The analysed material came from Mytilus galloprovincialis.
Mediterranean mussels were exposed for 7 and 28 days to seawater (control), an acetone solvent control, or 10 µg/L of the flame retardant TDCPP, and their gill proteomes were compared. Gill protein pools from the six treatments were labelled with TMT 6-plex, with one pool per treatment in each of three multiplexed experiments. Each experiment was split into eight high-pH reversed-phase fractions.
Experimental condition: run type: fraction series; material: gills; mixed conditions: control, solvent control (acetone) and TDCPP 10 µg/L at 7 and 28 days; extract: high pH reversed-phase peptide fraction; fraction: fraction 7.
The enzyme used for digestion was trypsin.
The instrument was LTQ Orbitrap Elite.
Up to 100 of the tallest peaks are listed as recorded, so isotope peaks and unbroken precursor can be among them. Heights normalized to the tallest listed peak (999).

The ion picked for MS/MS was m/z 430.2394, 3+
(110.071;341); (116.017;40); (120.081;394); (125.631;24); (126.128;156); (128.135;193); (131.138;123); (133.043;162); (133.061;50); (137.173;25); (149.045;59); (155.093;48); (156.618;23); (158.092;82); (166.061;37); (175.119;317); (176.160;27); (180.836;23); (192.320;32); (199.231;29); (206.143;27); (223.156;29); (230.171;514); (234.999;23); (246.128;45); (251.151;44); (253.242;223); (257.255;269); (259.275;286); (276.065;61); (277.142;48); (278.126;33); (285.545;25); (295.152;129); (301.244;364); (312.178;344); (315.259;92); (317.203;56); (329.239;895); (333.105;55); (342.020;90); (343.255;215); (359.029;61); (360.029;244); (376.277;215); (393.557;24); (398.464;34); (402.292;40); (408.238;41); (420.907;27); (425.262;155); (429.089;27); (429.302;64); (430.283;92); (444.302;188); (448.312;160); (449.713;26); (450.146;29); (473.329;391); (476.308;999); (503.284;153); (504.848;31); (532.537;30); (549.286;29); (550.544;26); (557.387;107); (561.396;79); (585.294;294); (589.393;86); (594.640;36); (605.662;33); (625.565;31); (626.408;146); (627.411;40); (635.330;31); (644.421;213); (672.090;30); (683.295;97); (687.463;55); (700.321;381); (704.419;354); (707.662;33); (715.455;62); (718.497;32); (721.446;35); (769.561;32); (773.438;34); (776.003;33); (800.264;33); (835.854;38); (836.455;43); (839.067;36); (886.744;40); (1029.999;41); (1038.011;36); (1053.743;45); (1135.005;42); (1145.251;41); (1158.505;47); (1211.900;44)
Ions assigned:
175.119  y1 +R
312.178  y2 +H
425.262  y3 +L
585.294  y4 +C(cam)
700.321  y5 +D
329.239  b1 +(tmt)-V
476.308  b2 +F
589.393  b3 +I
704.419  b4 +D
158.092  y1-NH3
295.152  y2-NH3
408.238  y3-NH3
683.295  y5-NH3
301.244  a1
448.312  a2
561.396  a3
223.156  LH-CO internal
251.151  LH internal
276.065  DC(cam) internal
110.071  imm. H
120.081  imm. F
133.043  imm. C(cam)
230.171  tag ion
126.128  reporter ion
128.135  reporter ion
131.138  reporter ion
Sequence: (tmt)-VFIDC(cam)LHR [0.99]
Modified residues: a TMT 6/10/11-plex tag on the N-terminus and carbamidomethylation on C5
Error: +0.2 ppm
Intensity explained: 57%
Protein's organism: Mytilus galloprovincialis
Order not fixed by the main ion series: none